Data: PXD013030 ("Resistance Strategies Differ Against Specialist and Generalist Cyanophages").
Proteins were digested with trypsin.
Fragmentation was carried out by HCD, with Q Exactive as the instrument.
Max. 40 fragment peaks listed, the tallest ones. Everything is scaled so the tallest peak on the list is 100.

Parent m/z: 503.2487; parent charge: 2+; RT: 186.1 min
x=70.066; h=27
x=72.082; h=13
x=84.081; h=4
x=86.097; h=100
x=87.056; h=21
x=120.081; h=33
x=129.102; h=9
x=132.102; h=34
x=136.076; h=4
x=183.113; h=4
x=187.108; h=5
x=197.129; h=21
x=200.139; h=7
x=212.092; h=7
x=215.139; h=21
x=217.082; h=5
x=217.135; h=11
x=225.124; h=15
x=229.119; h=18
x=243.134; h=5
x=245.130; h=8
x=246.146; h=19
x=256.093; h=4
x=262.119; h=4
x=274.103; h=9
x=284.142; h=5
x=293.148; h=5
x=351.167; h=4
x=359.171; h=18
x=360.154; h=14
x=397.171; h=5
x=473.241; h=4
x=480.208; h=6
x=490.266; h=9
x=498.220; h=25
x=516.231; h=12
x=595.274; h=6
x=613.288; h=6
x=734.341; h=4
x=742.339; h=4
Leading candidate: ELGDTPFNI - 0.99
Molecular formula: C45H68N10O16
Error: +1.4 ppm
Specificity: one end was not made by the enzyme
Residues the ladder does not order: E1-L2, G3-T5
Assignments:
| m/z | ion |
|---|---|
| 86.097 | L/I immonium |
| 132.102 | y1 |
| 120.081 | F immonium |
| 70.066 | P immonium |
| 498.220 | b5-H2O |
| 215.139 | a2 |
| 87.056 | N immonium |
| 246.146 | y2 |
| 359.171 | internal-PFN |
| 229.119 | y2-NH3 |
| 225.124 | b2-H2O |
| 516.231 | b5 |
| 217.135 | internal-PF-CO |
| 274.103 | internal-GDT |
| 490.266 | y4 |
| 245.130 | internal-PF |
| 595.274 | b6-H2O |
| 613.288 | b6 |
| 397.171 | b4-H2O |
| 217.082 | internal-DT |
| 243.134 | b2 |
| 256.093 | internal-GDT-H2O |
| 262.119 | internal-FN |
| 473.241 | y4-NH3 |
| 742.339 | b7-H2O |